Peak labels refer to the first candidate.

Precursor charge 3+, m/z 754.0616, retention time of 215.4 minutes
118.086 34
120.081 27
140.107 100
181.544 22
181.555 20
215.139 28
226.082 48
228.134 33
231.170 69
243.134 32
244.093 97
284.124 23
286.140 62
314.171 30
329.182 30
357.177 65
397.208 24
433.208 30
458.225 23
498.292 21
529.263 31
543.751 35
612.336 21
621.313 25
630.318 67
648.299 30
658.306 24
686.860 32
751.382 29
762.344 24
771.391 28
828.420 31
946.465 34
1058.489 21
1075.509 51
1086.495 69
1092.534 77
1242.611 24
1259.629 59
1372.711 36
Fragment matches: immonium F at 120.081, a2 at 215.139, b2 at 243.134, b3 at 314.171, b4-H2O at 397.208, b5 at 529.263, b11-H2O(2+) at 621.313, b11(2+) at 630.318, b12(2+) at 686.860, y6 at 751.382, b11-NH3 at 1242.611, b11 at 1259.629, b12 at 1372.711
Top hit: IEATNNPRLSYIHPNAFFR [fairly confident, 90%]
PTMs: none | Share of listed intensity explained: 28% | Bonds covered: 6 of 18 | Protein's organism: Homo sapiens | Measured neutral mass: 2259.163 Da | Order not shown by the fragments: I1-E2, T4-N5, N6-Y11, P14-R19

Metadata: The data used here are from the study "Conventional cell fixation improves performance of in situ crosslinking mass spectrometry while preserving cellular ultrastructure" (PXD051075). Species in the dataset: Escherichia coli and Homo sapiens. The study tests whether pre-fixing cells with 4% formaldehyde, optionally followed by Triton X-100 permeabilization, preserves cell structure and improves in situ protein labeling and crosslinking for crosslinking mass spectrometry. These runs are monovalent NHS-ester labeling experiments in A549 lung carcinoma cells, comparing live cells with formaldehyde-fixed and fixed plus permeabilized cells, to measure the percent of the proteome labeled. Conditions of this sample: strain: A549; material: cells; treatment: no fixation; dose: 1 mM labeling reagent; time: 30 min labeling; medium: Ham's F-12K with 10% FBS. The proteins underwent trypsin digestion. Data were collected with HCD fragmentation on Orbitrap Eclipse.